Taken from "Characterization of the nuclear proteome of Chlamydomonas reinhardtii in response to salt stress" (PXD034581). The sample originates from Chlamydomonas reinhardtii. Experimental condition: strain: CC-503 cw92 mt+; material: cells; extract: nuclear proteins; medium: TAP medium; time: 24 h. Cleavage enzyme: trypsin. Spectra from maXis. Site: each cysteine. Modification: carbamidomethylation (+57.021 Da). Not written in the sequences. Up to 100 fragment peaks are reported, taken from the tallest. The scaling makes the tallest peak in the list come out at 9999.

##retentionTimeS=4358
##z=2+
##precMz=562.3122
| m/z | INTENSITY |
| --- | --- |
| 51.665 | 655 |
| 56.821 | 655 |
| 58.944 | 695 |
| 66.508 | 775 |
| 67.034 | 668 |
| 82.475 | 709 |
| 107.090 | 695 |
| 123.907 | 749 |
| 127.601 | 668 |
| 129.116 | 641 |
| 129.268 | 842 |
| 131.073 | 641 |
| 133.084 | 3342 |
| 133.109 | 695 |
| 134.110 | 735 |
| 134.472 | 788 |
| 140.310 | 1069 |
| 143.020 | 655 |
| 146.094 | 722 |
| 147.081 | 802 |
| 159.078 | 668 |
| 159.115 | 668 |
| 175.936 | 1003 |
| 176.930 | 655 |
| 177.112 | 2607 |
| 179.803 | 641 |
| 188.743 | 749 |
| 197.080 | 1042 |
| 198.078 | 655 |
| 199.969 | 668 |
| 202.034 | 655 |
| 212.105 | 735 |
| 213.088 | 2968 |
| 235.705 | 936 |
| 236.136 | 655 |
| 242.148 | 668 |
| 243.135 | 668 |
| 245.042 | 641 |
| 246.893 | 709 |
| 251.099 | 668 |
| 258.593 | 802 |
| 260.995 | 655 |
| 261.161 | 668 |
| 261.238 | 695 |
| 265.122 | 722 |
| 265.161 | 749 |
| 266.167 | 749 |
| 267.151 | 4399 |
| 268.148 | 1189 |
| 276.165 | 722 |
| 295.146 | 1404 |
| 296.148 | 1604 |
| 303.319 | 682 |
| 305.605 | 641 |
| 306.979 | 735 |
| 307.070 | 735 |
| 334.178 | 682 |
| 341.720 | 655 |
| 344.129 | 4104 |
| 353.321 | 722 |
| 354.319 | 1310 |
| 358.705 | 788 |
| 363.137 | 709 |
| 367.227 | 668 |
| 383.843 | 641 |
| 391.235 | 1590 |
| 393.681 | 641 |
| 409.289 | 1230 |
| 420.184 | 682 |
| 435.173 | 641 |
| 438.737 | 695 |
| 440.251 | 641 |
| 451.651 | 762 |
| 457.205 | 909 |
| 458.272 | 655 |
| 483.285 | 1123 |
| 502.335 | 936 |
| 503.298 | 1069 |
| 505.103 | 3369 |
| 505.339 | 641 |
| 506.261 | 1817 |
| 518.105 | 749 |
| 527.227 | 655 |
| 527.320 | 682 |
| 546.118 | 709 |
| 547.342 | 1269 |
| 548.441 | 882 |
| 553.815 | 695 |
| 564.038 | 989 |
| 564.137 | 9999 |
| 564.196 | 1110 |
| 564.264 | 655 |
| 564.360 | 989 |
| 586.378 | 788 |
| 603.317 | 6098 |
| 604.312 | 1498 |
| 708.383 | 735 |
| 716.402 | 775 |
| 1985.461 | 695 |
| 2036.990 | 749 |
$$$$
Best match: FFIIPDMLK
Probability: 99%
Mods: none | Chemical formula: C56H86N10O12S | Mass error: -4.4 ppm | Intensity explained: 16% | Observed mass: 1122.610 Da
Ions assigned: y3 at 391.24 | y4 at 506.26 | y5 at 603.32 | y6 at 716.40 | y6^2 at 358.71 | b2 at 295.15 | b4-18 at 503.30 | a2 at 267.15